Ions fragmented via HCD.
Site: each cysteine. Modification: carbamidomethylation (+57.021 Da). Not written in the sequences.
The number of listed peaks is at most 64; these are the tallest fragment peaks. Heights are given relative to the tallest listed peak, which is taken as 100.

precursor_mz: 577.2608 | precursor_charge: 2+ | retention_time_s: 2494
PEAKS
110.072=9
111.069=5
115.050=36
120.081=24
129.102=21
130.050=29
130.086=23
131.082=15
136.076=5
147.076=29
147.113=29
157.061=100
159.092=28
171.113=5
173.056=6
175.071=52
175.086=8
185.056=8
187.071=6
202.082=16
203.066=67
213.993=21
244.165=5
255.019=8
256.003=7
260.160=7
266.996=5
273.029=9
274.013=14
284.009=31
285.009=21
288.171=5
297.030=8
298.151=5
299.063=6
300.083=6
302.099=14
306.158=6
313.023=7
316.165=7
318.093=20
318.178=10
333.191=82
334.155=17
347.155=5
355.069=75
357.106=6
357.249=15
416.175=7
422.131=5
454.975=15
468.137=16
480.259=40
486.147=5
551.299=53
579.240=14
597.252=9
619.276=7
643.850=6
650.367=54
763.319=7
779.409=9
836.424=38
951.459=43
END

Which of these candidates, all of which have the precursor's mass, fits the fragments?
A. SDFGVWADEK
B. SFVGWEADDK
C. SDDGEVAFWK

Chosen: C (SDDGEVAFWK). Matching b and y ions: 3 for A, 2 for B and 10 for C.

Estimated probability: 99%
Ion assignments: y(2) at 333.19; b(2) at 203.07; y(5) at 650.37; y(4) at 551.30; a(2) at 175.07; y(8) at 951.46; y(3) at 480.26; y(7) at 836.42; y(1) at 147.11; imm. W at 159.09; imm. F at 120.08; y(1)-NH3 at 130.09; y(1)-H2O at 129.10; b(3) at 318.09; FW internal at 334.16; DGE internal at 302.10; VAF internal at 318.18; y(6) at 779.41; b(2)-H2O at 185.06; y(2)-NH3 at 316.17; b(3)-H2O at 300.08; FW-CO internal at 306.16; GE internal at 187.07; b(4)-H2O at 357.11; DG internal at 173.06; b(5)-H2O at 486.15; VA internal at 171.11